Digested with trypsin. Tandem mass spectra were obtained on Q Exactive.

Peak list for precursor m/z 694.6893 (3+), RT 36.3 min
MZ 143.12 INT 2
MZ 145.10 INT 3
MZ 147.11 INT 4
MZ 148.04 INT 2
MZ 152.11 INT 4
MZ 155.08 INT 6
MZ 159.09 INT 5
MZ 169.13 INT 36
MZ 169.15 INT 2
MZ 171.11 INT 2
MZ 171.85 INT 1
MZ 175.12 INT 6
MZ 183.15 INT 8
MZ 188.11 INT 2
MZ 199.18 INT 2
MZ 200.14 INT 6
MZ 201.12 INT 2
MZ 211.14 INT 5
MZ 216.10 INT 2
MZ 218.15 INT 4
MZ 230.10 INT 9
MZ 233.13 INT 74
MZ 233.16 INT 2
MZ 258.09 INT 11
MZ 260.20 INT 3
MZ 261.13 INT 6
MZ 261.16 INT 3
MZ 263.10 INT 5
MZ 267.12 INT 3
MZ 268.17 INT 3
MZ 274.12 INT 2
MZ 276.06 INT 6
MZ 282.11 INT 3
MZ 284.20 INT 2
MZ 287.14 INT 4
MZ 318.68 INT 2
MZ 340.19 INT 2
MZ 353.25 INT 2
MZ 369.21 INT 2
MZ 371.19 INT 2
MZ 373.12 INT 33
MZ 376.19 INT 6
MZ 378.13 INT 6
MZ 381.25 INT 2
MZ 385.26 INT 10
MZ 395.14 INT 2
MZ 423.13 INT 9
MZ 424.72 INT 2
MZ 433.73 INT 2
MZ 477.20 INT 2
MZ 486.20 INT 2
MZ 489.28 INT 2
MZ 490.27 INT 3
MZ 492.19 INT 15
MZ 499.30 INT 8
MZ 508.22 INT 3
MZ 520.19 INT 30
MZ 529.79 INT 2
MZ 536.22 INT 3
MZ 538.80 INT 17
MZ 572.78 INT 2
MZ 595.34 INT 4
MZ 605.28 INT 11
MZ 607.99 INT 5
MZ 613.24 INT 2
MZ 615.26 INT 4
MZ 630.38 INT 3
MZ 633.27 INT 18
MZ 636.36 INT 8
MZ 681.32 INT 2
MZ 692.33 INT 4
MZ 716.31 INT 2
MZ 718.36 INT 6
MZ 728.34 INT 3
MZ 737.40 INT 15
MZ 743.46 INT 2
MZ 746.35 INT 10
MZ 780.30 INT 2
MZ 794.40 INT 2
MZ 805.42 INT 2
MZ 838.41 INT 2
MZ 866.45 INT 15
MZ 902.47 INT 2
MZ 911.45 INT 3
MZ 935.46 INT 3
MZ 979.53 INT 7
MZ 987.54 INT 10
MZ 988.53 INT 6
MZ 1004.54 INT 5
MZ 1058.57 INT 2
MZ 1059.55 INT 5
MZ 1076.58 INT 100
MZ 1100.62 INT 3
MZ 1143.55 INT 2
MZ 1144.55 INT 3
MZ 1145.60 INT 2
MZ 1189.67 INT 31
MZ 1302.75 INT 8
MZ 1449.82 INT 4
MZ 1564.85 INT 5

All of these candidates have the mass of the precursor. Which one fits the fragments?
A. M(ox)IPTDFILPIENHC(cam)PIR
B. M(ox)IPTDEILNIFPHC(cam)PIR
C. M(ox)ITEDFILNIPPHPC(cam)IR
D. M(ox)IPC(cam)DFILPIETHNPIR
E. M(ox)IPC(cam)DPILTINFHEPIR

M(ox)IPC(cam)DFILPIETHNPIR, listed as D. b and y ions matched: 4 for A, 4 for B, 3 for C, 20 for D and 6 for E.

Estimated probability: 99%
Ion assignments:
| m/z | ion |
|---|---|
| 1076.58 | y9 |
| 233.13 | a2 |
| 373.12 | internal PC(cam)D |
| 1189.67 | y10 |
| 520.19 | internal PC(cam)DF |
| 633.27 | internal PC(cam)DFI |
| 538.80 | y9²⁺ |
| 866.45 | y7 |
| 737.40 | y6 |
| 258.09 | internal PC(cam) |
| 746.35 | internal PC(cam)DFIL |
| 385.26 | y3 |
| 230.10 | internal PC(cam)-CO |
| 423.13 | internal C(cam)DF |
| 499.30 | y4 |
| 1302.75 | y11 |
| 183.15 | internal IP-CO |
| 636.36 | y5 |
| 979.53 | y8 |
| 261.13 | b2 |
| 276.06 | internal C(cam)D |
| 175.12 | y1 |
| 376.19 | internal DFI |
| 1564.85 | y13 |
| 607.99 | y15³⁺ |
| 211.14 | internal IP |
| 263.10 | internal DF |
| 1059.55 | y9-NH3 |
| 595.34 | y10²⁺ |
| 692.33 | internal PIETHN |
| 1449.82 | y12 |
| 536.22 | internal C(cam)DFI |
| 490.27 | y8²⁺ |
| 261.16 | internal FI |
| 340.19 | internal PIE |
| 486.20 | internal IPC(cam)D |
| 902.47 | y15-H2O²⁺ |
| 529.79 | y9-H2O²⁺ |
| 780.30 | b6 |
| 318.68 | y5²⁺ |
| 369.21 | y6²⁺ |
| 424.72 | y7-H2O²⁺ |
| 1058.57 | y9-H2O |
| 433.73 | y7²⁺ |